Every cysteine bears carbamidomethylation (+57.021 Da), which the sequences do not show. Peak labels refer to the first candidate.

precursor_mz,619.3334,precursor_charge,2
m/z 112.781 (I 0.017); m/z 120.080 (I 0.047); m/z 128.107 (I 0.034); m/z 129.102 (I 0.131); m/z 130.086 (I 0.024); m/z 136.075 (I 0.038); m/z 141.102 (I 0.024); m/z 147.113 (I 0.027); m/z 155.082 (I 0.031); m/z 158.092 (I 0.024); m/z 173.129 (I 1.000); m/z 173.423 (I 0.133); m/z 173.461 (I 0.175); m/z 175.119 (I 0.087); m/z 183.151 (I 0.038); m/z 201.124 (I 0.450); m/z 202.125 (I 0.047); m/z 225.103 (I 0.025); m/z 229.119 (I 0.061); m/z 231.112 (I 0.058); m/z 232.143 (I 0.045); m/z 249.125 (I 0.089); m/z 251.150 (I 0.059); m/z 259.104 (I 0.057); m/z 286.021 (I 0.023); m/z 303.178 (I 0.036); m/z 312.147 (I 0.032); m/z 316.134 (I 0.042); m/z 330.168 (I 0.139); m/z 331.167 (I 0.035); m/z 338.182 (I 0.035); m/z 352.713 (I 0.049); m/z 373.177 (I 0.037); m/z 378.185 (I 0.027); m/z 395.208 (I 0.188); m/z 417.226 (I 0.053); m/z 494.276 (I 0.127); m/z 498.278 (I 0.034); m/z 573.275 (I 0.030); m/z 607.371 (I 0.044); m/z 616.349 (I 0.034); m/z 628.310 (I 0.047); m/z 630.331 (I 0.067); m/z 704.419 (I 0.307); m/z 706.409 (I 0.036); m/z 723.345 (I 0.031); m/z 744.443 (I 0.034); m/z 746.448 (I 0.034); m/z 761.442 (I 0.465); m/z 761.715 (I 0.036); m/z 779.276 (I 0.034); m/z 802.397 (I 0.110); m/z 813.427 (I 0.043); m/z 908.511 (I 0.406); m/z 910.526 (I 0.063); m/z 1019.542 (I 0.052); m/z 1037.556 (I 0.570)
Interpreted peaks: 120.080 [imm(F)], 136.075 [imm(Y)], 155.082 [int. GP], 158.092 [y1-NH3], 173.129 [a2], 175.119 [y1], 201.124 [b2], 202.125 [b2 M+1], 229.119 [int. VE], 232.143 [y2], 330.168 [b3], 352.713 [y6²⁺], 378.185 [y3-NH3], 395.208 [y3], 494.276 [y4], 607.371 [y5], 704.419 [y6], 761.442 [y7], 908.511 [y8], 1019.542 [y9-H2O], 1037.556 [y9]
Possible sequences:
- TVEFGPLVYGR 0.99
PTMs: none
Mass error: +1.6 ppm
Intensity explained: 70%
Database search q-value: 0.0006
Source protein: Outer membrane autotransporter barrel domain protein (HMPREF0397_2102, D5RFW7)
Location: 351-361

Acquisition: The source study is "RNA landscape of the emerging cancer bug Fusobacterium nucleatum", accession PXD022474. The sample was sourced from Fusobacterium nucleatum subsp. nucleatum ATCC 23726. Conditions of this sample: strain: ATCC 23726. The protease used was trypsin. MS2 spectra: HCD, acquired on Orbitrap Fusion.